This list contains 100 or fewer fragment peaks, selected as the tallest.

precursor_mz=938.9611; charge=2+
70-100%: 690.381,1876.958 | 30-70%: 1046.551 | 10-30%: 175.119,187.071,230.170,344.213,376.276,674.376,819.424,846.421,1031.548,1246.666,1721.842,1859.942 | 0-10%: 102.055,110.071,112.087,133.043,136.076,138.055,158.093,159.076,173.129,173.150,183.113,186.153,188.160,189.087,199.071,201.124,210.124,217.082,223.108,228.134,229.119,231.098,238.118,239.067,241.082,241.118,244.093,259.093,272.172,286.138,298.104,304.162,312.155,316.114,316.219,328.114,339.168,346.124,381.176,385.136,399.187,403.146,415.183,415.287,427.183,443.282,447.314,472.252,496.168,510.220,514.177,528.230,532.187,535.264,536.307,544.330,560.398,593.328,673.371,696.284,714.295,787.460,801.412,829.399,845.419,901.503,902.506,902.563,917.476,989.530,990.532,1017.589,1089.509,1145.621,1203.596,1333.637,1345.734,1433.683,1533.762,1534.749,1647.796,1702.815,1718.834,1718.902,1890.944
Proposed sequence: GEESEVTVGGLEPGC(cam)K(tmt) (0.99)
PTMs: carbamidomethylation on C15 and a TMT 6/10/11-plex tag on K16; Mass error: -0.6 ppm; Share of listed intensity explained: 43%; Bonds covered: 13 of 15; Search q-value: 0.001; Order taken from the database: G1-E2, G10-L11
Ion assignments: 376.276 y1 | 536.307 y2 | 593.328 y3 | 690.381 y4 | 819.424 y5 | 989.530 y7 | 1046.551 y8 | 1145.621 y9 | 1246.666 y10 | 1345.734 y11 | 673.371 y11^2 | 187.071 b2 | 316.114 b3 | 403.146 b4 | 532.187 b5 | 801.412 y5-H2O | 298.104 b3-H2O | 385.136 b4-H2O | 514.177 b5-H2O | 714.295 b7-H2O | 159.076 a2 | 228.134 internal GGL | 328.114 internal EES-H2O | 346.124 internal EES | 102.055 immonium E | 133.043 immonium C(cam) | 230.170 whole tag

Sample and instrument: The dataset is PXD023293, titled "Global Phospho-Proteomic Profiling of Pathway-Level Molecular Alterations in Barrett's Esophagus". Species: Homo sapiens. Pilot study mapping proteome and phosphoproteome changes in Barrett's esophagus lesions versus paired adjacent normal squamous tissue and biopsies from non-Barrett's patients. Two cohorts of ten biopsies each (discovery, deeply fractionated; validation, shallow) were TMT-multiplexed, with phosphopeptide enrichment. Sample conditions: material: esophageal biopsy; multiplexed: Barrett's esophagus, paired adjacent normal and non-Barrett's control biopsies. Proteolysis was carried out with trypsin. The instrument was Q Exactive HF-X. Processing: isotope clusters collapsed and converted to charge 1; other peaks left as measured.